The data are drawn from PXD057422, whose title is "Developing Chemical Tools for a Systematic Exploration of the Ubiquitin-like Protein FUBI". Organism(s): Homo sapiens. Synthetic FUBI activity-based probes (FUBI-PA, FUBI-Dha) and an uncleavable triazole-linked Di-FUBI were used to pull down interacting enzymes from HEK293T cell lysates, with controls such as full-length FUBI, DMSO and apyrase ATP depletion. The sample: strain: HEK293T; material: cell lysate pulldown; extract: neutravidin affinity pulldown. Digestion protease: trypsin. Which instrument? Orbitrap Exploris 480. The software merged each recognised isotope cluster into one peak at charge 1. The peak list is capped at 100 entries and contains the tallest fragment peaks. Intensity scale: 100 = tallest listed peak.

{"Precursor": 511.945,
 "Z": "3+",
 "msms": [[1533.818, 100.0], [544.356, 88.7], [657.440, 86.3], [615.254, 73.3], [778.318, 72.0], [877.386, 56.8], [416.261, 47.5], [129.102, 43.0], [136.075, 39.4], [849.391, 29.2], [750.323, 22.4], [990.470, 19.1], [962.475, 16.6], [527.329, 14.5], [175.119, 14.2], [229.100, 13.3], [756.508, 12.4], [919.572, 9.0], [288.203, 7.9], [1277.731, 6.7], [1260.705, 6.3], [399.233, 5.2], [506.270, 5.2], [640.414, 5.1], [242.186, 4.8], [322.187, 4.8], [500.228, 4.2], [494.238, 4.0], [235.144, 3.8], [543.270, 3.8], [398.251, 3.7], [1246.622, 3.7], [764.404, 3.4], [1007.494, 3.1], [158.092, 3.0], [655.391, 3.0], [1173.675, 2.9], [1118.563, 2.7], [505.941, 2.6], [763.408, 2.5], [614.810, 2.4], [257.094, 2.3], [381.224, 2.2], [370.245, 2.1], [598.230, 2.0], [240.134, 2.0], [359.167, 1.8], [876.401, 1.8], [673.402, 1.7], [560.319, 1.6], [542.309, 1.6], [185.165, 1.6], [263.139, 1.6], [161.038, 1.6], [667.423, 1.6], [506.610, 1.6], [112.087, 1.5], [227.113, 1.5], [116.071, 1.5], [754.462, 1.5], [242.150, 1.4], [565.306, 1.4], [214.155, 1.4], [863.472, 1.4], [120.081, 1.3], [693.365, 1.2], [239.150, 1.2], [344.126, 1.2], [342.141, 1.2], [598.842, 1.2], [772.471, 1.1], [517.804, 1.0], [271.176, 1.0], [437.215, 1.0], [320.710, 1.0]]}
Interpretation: C(+39.99)ISRDYVLKQIR [75%]
Precursor neutral mass: 1532.813 Da
Annotation: 112.09 imm. R-17, 136.08 imm. Y, 158.09 y1-17, 175.12 y1, 214.16 int QI-28, 229.10 a2, 235.14 int YV-28, 242.15 int QI, 242.19 int LK, 257.09 b2, 263.14 int YV, 271.18 y2-17, 288.20 y2, 320.71 y5-17^2+, 344.13 b3, 359.17 int SRD, 370.25 y6-17^2+, 398.25 y3-18, 399.23 y3-17, 416.26 y3, 500.23 b4, 505.94 precursor-18^3+, 506.27 precursor-17^3+, 517.80 y8^2+, 527.33 y4-17, 544.36 y4, 598.23 b5-17, 614.81 b10-18^2+, 615.25 b5, 640.41 y5-17, 657.44 y5, 750.32 a6, 756.51 y6, 778.32 b6, 849.39 a7, 877.39 b7, 919.57 y7, 962.48 a8, 990.47 b8, 1118.56 b9, 1173.68 y9-17, 1246.62 b10, 1260.71 y10-17, 1277.73 y10, 1533.82 precursor